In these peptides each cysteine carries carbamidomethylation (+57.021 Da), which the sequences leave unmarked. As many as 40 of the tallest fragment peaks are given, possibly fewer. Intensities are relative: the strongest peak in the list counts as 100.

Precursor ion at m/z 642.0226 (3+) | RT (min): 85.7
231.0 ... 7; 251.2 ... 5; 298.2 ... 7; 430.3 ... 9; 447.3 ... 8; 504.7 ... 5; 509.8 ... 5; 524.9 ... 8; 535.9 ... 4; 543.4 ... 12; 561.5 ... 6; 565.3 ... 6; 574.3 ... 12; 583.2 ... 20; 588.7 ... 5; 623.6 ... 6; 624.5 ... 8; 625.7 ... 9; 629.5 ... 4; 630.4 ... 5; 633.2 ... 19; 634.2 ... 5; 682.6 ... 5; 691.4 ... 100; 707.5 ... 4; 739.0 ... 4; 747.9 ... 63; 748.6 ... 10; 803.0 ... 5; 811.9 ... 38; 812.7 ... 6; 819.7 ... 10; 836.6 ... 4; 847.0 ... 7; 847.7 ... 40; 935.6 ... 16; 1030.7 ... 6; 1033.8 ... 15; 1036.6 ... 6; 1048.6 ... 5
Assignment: DDAQIIFIDTPGIHK[Label:13C(6)15N(2)]PK[Label:13C(6)15N(2)] - 99%
Modified residues: a heavy SILAC label on K15 and a heavy SILAC label on K17 | Monoisotopic mass: 1923.0437 Da | Error: +1.2 ppm | Intensity explained: 56% | Backbone bonds with an ion: 6 of 16 | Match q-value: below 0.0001 | Observed mass: 1923.046 Da | Order not fixed by the main ion series: I6-F7, I8-D9, T10-K17
Labelled peaks:
231.0,b2
430.3,b4
447.3,y8(2+)
543.4,b5
561.5,y10(2+)
682.6,y12-18(2+)
691.4,y12(2+)
739.0,y13-18(2+)
747.9,y13(2+)
811.9,y14(2+)
847.7,y15(2+)

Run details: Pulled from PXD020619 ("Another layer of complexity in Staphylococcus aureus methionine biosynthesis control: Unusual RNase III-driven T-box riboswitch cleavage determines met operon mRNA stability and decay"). The material is from Staphylococcus aureus subsp. aureus str. Newman. Cleavage enzyme: trypsin. The fragments were produced by CID. Fragments were measured at unit resolution, so match them within 0.5 m/z.